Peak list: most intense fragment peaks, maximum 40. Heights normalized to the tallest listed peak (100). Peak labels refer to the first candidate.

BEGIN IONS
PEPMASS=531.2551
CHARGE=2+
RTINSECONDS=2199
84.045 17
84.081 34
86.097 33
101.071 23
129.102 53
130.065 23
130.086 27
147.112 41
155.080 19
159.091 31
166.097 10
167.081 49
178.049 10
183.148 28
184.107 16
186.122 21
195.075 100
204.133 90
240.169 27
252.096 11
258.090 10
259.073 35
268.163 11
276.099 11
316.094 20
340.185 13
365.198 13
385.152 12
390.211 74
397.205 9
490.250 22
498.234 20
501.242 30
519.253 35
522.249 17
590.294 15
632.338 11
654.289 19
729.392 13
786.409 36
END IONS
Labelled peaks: 147.112 = y1, 204.133 = y2, 390.211 = y3, 519.253 = y4, 632.338 = y5, 729.392 = y6, 365.198 = y6^2, 786.409 = y7, 276.099 = b2, 129.102 = y1-H2O, 130.086 = y1-NH3, 186.122 = y2-H2O, 501.242 = y4-H2O, 258.090 = b2-H2O, 259.073 = b2-NH3, 316.094 = b3-NH3, 654.289 = b6-H2O, 101.071 = a1, 522.249 = precursor-H2O^2, 155.080 = int. GP, 268.163 = int. GPI, 340.185 = int. PIE, 397.205 = int. GPIE, 84.045 = imm. E-H2O, 84.081 = imm. K-NH3, 86.097 = imm. L/I, 159.091 = imm. W
Best candidate: QM[Oxidation]GPIEWGK
Certainty: 99%
Molecular formula: C47H72N12O14S
Calculated mass: 1060.5012 Da
Precursor mass error: -5.2 ppm
Explained intensity: 68%
Backbone bonds with an ion: 7 of 8
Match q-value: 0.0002
From protein: Cytochrome ubiquinol oxidase subunit I (NITMOv2_3643, A0A0K2GGF2)
Species: Nitrospira moscoviensis
Precursor neutral mass: 1060.496 Da

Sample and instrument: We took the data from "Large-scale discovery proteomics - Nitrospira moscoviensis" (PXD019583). The sample derives from Nitrospira moscoviensis. Conditions of this sample: run type: fraction series; strain: M-1; genome: NZ_CP011801.1; material: cells; medium: NOB mineral salts medium with nitrite; setting: membrane bioreactor, steady state; extract: soluble protein fraction, high pH reversed-phase fractionated; fraction: high pH fraction 5. Digestion was done with trypsin. Recorded on Q Exactive.